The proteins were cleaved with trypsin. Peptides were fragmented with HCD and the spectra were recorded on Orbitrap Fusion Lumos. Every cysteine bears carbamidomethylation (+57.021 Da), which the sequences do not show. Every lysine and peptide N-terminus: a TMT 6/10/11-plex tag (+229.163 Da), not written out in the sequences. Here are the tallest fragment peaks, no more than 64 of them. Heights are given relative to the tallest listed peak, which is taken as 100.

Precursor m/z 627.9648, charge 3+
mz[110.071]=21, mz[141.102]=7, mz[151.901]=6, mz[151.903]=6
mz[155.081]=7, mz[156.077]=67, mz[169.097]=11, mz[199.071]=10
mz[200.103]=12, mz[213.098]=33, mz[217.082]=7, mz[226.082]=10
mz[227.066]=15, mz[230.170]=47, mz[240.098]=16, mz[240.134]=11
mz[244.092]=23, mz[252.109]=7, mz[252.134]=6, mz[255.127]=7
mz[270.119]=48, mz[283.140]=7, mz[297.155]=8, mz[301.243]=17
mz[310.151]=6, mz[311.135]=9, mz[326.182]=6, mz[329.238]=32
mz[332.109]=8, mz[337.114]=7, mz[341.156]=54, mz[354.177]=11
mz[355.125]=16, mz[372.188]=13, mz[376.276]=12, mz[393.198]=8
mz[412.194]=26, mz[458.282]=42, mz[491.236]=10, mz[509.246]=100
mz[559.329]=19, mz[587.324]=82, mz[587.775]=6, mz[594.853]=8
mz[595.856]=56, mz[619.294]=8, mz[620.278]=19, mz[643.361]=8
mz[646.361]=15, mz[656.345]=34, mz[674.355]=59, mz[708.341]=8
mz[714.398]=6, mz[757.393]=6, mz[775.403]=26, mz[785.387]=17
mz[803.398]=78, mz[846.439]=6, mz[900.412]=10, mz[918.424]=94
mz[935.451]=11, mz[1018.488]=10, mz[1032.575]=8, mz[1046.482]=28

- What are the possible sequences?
  VEESEDQQAQPAAGGH
Confidence: 99%
Runners-up: nothing close

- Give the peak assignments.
  156.077 y1, 213.098 y2, 270.119 y3, 341.156 y4, 412.194 y5, 509.246 y6, 255.127 y6++, 708.341 y8, 329.238 b1, 458.282 b2, 587.324 b3, 674.355 b4, 803.398 b5, 918.424 b6, 1046.482 b7, 252.109 y3-H2O, 620.278 y7-NH3, 656.345 b4-H2O, 785.387 b5-H2O, 900.412 b6-H2O, 301.243 a1, 559.329 a3, 646.361 a4, 775.403 a5, 1018.488 a7, 141.102 PA-CO internal, 169.097 PA internal, 199.071 ES-H2O internal, 200.103 QA internal, 217.082 ES internal, 240.134 PAA internal, 244.092 DQ internal, 297.155 AQP internal, 332.109 SED internal, 354.177 PAAGG internal, 110.071 H immonium, 230.170 tag ion

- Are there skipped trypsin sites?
  No missed sites.

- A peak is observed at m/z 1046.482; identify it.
  m/z 1046.482 is assigned as b7, that is, the first 7 residues (VEESEDQ), charge 1+.